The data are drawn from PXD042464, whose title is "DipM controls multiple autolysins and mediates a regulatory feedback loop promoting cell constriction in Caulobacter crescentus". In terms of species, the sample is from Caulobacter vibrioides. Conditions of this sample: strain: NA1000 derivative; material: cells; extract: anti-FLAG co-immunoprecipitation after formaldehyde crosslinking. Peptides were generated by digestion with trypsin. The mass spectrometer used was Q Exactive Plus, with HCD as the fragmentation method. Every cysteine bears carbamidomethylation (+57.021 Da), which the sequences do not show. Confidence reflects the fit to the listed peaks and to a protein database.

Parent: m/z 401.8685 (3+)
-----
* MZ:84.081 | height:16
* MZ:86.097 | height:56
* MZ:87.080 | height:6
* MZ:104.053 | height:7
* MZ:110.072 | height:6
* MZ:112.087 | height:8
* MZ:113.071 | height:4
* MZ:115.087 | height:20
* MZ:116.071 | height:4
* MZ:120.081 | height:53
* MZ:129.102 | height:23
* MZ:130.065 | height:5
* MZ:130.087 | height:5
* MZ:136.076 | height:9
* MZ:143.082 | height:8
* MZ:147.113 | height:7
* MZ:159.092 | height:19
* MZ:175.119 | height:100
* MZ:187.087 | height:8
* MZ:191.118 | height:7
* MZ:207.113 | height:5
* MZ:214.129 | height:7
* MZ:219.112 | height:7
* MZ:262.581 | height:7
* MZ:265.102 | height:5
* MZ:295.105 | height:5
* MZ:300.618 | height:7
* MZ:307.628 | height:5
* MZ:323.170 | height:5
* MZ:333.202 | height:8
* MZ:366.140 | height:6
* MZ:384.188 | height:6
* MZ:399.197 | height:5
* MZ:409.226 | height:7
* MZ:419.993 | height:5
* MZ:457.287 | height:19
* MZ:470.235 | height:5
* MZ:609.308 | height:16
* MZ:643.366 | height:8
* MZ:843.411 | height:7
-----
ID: AAFAAYAEHPR
Estimated probability: 95%
Molecular formula: C55H78N16O15; Theoretical neutral mass: 1202.5833 Da; Precursor error: +0.3 ppm; Explained intensity: 48%; Taxon: Caulobacter vibrioides; Measured neutral mass: 1202.584 Da; Residues whose order the peaks leave open: F3-A4, A5-Y6, A7-E8, H9-P10
Identified fragments: 110.072 = immonium H, 112.087 = immonium R-NH3, 115.087 = a2, 120.081 = immonium F, 136.076 = immonium Y, 143.082 = b2, 175.119 = y1, 191.118 = internal AF-CO, 219.112 = internal AF, 409.226 = y3, 609.308 = y5, 843.411 = y7